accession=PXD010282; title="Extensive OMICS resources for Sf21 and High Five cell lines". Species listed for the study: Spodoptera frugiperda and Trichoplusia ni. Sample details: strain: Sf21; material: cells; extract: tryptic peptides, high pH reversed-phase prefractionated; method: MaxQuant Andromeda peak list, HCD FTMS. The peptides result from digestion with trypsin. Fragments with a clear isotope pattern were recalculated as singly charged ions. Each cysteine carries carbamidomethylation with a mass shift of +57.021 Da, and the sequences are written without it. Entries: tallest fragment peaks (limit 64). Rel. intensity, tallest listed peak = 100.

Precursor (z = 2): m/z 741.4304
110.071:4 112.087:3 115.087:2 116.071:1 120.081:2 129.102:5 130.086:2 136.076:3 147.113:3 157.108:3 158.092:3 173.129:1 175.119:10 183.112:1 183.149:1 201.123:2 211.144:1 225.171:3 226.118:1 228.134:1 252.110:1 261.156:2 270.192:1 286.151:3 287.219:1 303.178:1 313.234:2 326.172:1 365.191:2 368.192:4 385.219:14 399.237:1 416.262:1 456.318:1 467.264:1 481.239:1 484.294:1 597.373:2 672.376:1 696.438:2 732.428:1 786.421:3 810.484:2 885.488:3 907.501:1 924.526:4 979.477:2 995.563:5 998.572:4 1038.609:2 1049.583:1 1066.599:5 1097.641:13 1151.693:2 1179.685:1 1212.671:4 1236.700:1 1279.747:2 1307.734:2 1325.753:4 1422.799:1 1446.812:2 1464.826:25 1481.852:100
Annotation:
112.087 → Imm-R-NH3
157.108 → y1-H2O
158.092 → y1-NH3
175.119 → y1
270.192 → b2
286.151 → y3-NH3
303.178 → y3
368.192 → b3-NH3
385.219 → b3
399.237 → y4-NH3
416.262 → y4
467.264 → b4-NH3
597.373 → b5
672.376 → y7
696.438 → b6
732.428 → p-H2O²⁺
786.421 → y8
810.484 → b7
885.488 → y9
907.501 → b8-NH3
924.526 → b8
995.563 → b9
998.572 → y10
1038.609 → a10
1049.583 → b10-NH3
1066.599 → b10
1097.641 → y11
1151.693 → a11
1179.685 → b11
1212.671 → y12
1236.700 → b12
1279.747 → a13
1307.734 → b13
1325.753 → y13
1481.852 → p
Proposed peptide: RLDVLVNNAAIGAR
Probability correct: 99%
Share of listed intensity explained: 73%
Bonds covered: 13 of 13
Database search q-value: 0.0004
Order taken from the database: none